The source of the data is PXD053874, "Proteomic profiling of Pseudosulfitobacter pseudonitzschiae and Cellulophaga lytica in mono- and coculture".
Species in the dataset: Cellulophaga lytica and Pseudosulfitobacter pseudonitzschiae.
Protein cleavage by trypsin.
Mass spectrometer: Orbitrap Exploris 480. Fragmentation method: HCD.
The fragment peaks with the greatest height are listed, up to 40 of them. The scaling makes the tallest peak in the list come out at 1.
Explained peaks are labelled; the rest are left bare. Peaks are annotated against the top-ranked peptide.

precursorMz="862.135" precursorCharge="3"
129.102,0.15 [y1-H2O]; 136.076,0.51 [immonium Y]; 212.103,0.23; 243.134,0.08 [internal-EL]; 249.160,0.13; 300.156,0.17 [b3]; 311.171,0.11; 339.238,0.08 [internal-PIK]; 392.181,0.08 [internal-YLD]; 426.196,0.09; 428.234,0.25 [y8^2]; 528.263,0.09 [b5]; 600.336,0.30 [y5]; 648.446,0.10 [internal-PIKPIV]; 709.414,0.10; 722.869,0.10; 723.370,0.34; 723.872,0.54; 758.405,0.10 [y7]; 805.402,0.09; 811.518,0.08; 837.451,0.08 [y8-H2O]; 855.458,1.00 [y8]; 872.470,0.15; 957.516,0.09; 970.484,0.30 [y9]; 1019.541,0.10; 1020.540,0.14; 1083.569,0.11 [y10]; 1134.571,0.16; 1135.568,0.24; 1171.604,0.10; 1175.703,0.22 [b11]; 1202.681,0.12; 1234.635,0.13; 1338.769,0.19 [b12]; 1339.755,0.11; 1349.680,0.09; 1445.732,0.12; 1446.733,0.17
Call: GELVEPIKPIVYYLDPGTPENLK
Conf.: 0.90
Elemental formula: C121H190N26O36; Monoisotopic mass: 2583.3836 Da; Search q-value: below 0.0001; From protein: Zinc-dependent metalloprotease (Celly_1656, F0RAS4); Protein positions: 303-325; Residues the ladder does not order: G1-L3, V4-E5, P6-V11, G17-T18, P19-K23